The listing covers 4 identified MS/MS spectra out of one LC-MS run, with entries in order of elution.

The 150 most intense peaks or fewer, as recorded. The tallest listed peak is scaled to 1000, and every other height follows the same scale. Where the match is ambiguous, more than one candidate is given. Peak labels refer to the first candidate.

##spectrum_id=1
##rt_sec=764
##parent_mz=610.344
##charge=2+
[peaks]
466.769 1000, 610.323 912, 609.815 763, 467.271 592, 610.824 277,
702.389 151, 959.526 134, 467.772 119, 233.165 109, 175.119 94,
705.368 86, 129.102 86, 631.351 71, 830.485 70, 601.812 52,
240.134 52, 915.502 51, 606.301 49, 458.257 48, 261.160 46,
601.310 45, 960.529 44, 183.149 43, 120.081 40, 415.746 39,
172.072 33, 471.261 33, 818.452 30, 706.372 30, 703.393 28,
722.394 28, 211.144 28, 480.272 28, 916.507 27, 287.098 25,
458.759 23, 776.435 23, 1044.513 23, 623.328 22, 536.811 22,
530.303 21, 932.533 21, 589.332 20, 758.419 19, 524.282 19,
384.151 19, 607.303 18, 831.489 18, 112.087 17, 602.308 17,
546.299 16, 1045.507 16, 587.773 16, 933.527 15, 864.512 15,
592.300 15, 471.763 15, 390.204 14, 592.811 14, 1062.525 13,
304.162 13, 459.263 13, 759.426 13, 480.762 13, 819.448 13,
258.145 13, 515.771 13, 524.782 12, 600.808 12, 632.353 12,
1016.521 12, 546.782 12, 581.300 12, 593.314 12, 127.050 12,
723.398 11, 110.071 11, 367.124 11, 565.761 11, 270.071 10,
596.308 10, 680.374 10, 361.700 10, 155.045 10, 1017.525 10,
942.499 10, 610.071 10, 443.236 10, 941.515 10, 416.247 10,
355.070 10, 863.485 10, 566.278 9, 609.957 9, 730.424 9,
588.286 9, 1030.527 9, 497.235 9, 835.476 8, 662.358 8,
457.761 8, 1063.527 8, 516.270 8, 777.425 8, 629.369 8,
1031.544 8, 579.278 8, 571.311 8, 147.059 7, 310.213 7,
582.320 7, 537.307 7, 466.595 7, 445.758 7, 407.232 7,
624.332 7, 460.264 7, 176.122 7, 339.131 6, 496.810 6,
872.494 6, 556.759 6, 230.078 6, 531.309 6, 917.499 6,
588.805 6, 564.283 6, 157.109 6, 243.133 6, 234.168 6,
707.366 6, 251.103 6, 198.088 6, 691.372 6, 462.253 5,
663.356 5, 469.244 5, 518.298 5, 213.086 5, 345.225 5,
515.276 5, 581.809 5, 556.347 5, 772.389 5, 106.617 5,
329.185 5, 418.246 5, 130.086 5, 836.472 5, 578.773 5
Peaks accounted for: [(175.119, "y1"), (345.225, "y3"), (530.303, "y5"), (631.351, "y6"), (702.389, "y7"), (830.485, "y8"), (415.746, "y8^2"), (959.526, "y9"), (480.272, "y9^2"), (536.811, "y10^2"), (261.160, "b2"), (390.204, "b3"), (518.298, "b4"), (589.332, "b5"), (157.109, "y1-18"), (407.232, "y8-17^2"), (941.515, "y9-18"), (942.499, "y9-17"), (471.261, "y9-18^2"), (233.165, "a2"), (112.087, "imm. R-17"), (120.081, "imm. F"), (176.122, "y1 iso1"), (234.168, "a2 iso1"), (416.247, "y8^2 iso1"), (471.763, "y9-18^2 iso1"), (531.309, "y5 iso1"), (632.353, "y6 iso1"), (703.393, "y7 iso1"), (831.489, "y8 iso1"), (960.529, "y9 iso1")]
Hits:
#1 FIEKATANGIR (0.99)

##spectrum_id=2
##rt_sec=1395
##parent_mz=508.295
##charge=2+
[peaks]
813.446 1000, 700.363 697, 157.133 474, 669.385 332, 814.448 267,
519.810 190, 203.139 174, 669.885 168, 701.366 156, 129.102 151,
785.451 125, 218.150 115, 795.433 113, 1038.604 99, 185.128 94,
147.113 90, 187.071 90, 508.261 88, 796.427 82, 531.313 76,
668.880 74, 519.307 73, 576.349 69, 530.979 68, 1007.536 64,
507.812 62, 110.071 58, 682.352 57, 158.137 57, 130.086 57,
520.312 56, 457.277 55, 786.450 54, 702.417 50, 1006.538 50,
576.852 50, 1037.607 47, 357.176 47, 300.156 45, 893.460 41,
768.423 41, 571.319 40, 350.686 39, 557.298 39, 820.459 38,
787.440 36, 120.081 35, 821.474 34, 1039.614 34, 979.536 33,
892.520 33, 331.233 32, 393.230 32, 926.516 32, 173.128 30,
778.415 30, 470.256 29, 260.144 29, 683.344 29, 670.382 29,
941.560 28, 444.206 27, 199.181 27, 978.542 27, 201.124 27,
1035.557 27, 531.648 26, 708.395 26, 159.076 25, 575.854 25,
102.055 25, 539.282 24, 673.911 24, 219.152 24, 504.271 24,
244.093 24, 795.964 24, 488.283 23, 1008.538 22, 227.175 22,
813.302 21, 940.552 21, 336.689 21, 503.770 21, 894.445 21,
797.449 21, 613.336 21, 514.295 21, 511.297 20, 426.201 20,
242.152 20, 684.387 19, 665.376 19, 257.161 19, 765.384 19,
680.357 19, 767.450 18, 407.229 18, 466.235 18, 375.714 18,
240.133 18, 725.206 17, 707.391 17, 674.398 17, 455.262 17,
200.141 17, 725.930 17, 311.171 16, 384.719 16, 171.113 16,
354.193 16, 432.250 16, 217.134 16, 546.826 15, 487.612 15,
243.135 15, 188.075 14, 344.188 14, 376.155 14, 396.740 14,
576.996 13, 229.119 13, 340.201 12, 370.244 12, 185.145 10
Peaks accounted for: [(203.139, "y2"), (257.161, "b2"), (457.277, "b4"), (514.295, "b5"), (571.319, "b6"), (700.363, "b7"), (350.686, "b7^2"), (813.446, "b8"), (407.229, "b8^2"), (185.128, "y2-18"), (240.133, "b2-17"), (682.352, "b7-18"), (795.433, "b8-18"), (785.451, "a8"), (244.093, "int(GGE)"), (300.156, "int(GEL)"), (357.176, "int(IGGE)"), (102.055, "imm. E"), (701.366, "b7 iso1"), (786.450, "a8 iso1"), (814.448, "b8 iso1")]
Hits:
#1 KQSIGGELLA (0.99)

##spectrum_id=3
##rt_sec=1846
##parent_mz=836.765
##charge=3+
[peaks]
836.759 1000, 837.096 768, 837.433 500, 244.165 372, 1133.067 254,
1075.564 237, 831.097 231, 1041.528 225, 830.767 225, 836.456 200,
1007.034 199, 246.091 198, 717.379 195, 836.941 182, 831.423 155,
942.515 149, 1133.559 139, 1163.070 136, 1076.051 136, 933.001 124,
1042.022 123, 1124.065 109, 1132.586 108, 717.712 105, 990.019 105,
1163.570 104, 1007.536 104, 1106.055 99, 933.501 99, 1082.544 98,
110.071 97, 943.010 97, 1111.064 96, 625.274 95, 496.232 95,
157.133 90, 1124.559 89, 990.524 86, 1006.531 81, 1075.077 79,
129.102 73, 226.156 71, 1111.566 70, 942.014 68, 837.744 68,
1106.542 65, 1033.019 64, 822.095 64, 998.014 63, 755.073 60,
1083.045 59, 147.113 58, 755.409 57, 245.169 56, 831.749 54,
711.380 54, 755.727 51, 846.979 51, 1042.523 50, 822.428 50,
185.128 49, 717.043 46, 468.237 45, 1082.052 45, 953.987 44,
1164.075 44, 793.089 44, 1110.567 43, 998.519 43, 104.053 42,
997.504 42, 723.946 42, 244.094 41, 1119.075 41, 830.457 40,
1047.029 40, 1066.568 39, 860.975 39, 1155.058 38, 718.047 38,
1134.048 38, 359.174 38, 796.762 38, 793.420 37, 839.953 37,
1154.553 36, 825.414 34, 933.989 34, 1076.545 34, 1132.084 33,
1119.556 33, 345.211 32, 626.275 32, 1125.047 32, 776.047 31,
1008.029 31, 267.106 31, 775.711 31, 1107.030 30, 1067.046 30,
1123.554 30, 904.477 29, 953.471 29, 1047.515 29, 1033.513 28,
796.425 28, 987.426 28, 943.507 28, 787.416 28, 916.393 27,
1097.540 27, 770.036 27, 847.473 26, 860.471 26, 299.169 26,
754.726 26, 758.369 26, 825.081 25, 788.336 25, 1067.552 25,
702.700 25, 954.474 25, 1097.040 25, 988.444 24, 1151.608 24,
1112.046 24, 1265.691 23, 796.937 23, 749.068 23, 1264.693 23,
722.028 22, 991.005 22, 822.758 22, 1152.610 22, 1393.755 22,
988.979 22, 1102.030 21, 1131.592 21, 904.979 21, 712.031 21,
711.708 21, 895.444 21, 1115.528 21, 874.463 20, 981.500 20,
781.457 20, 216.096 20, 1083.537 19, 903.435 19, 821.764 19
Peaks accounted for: [(147.113, "y1"), (244.165, "y2"), (345.211, "y3"), (1151.608, "y10"), (1264.693, "y11"), (1393.755, "y12"), (796.937, "y14^2"), (860.975, "y15^2"), (942.515, "y16^2"), (1007.034, "y17^2"), (1075.564, "y18^2"), (1132.084, "y19^2"), (246.091, "b2"), (359.174, "b3"), (496.232, "b4"), (625.274, "b5"), (788.336, "b6"), (916.393, "b7"), (987.426, "b8"), (1115.528, "b9"), (895.444, "b14^2"), (1047.029, "b17^2"), (1082.544, "b18^2"), (1133.067, "b19^2"), (129.102, "y1-18"), (226.156, "y2-18"), (933.989, "y16-17^2"), (998.014, "y17-18^2"), (1066.568, "y18-18^2"), (1067.046, "y18-17^2"), (988.979, "b16-17^2"), (1124.065, "b19-18^2"), (468.237, "a4"), (830.767, "precursor-18^3"), (836.759, "precursor^3"), (267.106, "int(HE)"), (104.053, "imm. M"), (110.071, "imm. H"), (245.169, "y2 iso1"), (626.275, "b5 iso1"), (831.097, "precursor-18^3 iso1"), (837.096, "precursor^3 iso1"), (837.433, "precursor^3 iso2"), (943.010, "y16^2 iso1"), (943.507, "y16^2 iso2"), (998.519, "y17-18^2 iso1"), (1007.536, "y17^2 iso1"), (1008.029, "y17^2 iso2"), (1067.552, "y18-17^2 iso1"), (1083.045, "b18^2 iso1"), (1083.537, "b18^2 iso2"), (1124.559, "b19-18^2 iso1"), (1133.559, "b19^2 iso1"), (1152.610, "y10 iso1"), (1265.691, "y11 iso1")]
Hits:
#1 MNIHEYQAKQ[Deamidated]LFERFGVATPK (0.95)

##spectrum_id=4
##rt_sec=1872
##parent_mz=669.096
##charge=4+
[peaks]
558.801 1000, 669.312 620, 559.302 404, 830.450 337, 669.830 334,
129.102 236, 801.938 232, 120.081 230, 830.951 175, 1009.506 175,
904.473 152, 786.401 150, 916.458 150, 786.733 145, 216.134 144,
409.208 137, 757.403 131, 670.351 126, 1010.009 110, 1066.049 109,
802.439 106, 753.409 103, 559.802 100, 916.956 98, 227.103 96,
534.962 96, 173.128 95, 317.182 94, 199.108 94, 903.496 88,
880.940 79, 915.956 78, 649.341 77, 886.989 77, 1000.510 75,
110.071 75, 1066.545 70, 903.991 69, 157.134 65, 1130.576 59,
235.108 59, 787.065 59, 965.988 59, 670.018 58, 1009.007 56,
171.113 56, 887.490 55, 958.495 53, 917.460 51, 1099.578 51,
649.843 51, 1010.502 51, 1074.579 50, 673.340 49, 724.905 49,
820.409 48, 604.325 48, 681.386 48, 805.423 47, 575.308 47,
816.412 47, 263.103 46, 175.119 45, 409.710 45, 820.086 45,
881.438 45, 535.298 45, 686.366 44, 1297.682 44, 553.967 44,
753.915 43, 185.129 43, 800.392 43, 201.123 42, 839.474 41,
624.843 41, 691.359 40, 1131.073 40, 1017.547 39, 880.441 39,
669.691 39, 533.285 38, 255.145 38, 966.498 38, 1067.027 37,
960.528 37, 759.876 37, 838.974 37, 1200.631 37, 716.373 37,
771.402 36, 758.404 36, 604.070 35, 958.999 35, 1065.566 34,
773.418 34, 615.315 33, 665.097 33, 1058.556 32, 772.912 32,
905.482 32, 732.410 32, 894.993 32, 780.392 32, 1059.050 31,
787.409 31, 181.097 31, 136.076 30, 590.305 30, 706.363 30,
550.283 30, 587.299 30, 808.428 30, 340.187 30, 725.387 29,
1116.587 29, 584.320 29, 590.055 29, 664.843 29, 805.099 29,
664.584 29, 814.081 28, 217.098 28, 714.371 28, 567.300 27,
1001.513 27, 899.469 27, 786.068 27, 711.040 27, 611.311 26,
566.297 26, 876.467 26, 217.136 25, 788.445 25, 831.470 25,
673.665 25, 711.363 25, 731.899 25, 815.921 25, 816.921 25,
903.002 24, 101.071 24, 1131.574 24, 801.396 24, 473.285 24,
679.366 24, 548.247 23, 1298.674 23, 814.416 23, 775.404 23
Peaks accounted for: [(175.119, "y1"), (473.285, "y5"), (604.325, "y6"), (691.359, "y7"), (815.921, "y17^2"), (880.441, "y18^2"), (587.299, "y18^3"), (915.956, "y19^2"), (1009.007, "y21^2"), (1065.566, "y22^2"), (786.068, "y24^3"), (216.134, "b2"), (317.182, "b3"), (800.392, "b25^3"), (673.340, "y7-18"), (1000.510, "y21-17^2"), (199.108, "b2-17"), (725.387, "b7-18"), (664.584, "precursor-17^4"), (110.071, "imm. H"), (120.081, "imm. F"), (217.136, "b2 iso1"), (786.401, "y24^3 iso1"), (786.733, "y24^3 iso2"), (787.065, "y24^3 iso3"), (880.940, "y18^2 iso1"), (881.438, "y18^2 iso2"), (916.458, "y19^2 iso1"), (916.956, "y19^2 iso2"), (917.460, "y19^2 iso3"), (1009.506, "y21^2 iso1"), (1010.009, "y21^2 iso2"), (1010.502, "y21^2 iso3")]
Hits:
#1 SKTPEISVAELASRFGGGGHSMAAGVR as its M+1 isotope (0.90)

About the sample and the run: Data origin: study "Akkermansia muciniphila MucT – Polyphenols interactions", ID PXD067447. The sample originates from Akkermansia muciniphila ATCC BAA-835. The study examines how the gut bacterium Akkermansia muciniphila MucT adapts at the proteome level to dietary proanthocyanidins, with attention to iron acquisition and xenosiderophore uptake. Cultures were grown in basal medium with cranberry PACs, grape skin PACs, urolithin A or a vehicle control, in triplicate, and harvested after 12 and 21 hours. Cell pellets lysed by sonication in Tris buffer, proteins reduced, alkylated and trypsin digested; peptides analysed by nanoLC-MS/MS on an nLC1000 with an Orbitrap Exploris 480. Sample conditions: strain: MucT (ATCC BAA-835); material: cells; medium: basal medium; treatment: vehicle control; time: 21 h. The protease here was trypsin. Instrument = Orbitrap Exploris 480; fragmentation = HCD.